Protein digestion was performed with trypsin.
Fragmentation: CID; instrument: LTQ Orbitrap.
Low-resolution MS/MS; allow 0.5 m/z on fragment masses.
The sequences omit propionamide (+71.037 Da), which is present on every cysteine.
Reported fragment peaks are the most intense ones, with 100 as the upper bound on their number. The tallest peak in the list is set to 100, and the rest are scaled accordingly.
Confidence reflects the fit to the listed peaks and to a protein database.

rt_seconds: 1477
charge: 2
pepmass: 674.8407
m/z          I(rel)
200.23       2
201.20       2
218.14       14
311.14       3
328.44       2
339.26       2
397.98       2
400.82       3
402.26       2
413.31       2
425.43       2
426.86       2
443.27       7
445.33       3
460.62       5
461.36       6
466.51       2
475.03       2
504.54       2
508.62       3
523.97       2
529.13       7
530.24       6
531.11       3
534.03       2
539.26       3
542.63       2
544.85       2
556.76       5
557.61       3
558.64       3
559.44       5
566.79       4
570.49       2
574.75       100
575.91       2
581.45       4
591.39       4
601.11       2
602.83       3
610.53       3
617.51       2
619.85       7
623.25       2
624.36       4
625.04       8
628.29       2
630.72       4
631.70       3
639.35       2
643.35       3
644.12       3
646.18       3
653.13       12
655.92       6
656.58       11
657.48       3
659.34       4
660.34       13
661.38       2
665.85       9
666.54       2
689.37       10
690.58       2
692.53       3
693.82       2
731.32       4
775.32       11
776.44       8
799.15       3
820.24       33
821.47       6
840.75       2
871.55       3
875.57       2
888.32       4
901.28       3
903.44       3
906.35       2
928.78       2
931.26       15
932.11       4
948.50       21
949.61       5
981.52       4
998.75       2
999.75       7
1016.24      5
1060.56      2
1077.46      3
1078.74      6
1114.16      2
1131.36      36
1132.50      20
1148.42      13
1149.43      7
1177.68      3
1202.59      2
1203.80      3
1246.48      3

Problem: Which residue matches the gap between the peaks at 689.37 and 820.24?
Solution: The residue matching the gap of 130.87 is methionine (M), residue mass 131.04.

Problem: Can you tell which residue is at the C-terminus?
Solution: Lysine [K].

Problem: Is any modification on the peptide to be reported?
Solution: No modification to report.

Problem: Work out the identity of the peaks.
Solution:
218.14,y2 +AK
461.36,y4 +QD
689.37,y6 +DI
820.24,y7 +M
948.50,y8 +K
1077.46,y9 +E
1148.42,y10 +A
574.75,y10(2+)
660.34,b6
775.32,b7 +D
888.32,b8 +I
1131.36,b10 +QD
1202.59,b11 +A
200.23,y2-H2O
443.27,y4-H2O
643.35,b6-NH3
665.85,parent-H2O(2+)
661.38,b6 isotope
949.61,y8 isotope
1132.50,b10 isotope
1149.43,y10 isotope

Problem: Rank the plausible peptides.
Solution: TVAEKMDIQDAK (0.99)

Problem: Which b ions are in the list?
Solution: b6, b7, b8, b10 and b11.

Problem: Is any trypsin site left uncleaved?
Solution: Missed after K5; count 1.

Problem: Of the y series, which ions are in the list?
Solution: y2, y4, y6, y7, y8, y9 and y10.

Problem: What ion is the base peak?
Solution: m/z 574.75, ion y10(2+), the last 10 residues (AEKMDIQDAK), charge 2+.